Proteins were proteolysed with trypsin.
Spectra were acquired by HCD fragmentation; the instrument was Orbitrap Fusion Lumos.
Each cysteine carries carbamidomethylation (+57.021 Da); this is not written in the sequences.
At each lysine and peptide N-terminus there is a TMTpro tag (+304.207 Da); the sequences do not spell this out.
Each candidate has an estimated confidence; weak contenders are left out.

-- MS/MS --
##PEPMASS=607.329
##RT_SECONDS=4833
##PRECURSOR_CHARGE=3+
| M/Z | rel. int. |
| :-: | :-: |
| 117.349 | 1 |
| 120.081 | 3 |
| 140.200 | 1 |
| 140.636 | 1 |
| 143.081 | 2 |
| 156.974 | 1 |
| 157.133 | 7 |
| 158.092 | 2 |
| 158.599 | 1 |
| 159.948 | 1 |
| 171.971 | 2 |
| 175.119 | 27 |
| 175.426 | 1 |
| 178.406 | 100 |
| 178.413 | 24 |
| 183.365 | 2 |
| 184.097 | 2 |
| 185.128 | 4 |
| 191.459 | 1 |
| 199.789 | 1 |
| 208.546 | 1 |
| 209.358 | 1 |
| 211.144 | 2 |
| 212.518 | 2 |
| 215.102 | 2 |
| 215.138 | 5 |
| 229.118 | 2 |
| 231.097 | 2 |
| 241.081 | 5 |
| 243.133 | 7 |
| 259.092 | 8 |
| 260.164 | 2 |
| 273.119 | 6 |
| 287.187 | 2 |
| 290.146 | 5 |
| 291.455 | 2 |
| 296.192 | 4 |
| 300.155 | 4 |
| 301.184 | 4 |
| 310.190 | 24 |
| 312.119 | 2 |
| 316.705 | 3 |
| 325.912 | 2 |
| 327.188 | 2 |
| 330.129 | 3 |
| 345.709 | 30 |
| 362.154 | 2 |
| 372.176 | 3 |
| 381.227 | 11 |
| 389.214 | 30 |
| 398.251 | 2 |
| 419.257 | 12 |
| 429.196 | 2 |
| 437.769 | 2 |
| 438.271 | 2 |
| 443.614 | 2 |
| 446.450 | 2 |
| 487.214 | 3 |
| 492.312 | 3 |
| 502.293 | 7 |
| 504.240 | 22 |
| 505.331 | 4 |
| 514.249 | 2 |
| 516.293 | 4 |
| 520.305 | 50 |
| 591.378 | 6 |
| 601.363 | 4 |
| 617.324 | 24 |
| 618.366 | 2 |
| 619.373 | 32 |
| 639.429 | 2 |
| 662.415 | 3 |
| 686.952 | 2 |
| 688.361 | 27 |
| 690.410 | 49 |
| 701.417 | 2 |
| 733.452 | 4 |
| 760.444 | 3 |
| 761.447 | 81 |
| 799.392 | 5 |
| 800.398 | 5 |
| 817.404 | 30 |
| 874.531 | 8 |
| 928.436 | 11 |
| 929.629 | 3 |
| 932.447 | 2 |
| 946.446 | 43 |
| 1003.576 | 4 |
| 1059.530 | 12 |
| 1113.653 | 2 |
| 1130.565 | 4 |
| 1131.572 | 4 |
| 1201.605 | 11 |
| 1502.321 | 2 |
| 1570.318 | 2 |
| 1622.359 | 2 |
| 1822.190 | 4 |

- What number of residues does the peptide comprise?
  14 residues long.

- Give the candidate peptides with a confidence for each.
  NTVAAIEEALDVDR (99%)

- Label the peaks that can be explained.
  y(1)	175.12
y(2)	290.15
y(3)	389.21
y(4)	504.24
y(5)	617.32
y(6)	688.36
y(7)	817.40
y(8)	946.45
y(9)	1059.53
y(10)	1130.57
y(11)	1201.61
b(1)	419.26
b(2)	520.31
b(3)	619.37
b(4)	690.41
b(5)	761.45
b(6)	874.53
b(7)	1003.58
y(1)-17	158.09
y(2)-17	273.12
y(4)-17	487.21
y(7)-18	799.39
y(8)-18	928.44
b(2)-18	502.29
b(3)-18	601.36
a(2)	492.31
a(3)	591.38
a(4)	662.42
a(5)	733.45
int. AA	143.08
int. AI-28	157.13
int. AI	185.13
int. DV	215.10
int. IE-28	215.14
int. LD	229.12
int. EE-28	231.10
int. EE-18	241.08
int. IE	243.13
int. EE	259.09
int. ALD	300.16
int. EEA-18	312.12
int. EEA	330.13
int. IEE	372.18
int. EALD	429.20
y(7)-18 iso1	800.40
y(10) iso1	1131.57

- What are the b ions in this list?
  b1, b2, b3, b4, b5, b6 and b7.

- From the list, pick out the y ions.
  y1, y2, y3, y4, y5, y6, y7, y8, y9, y10 and y11.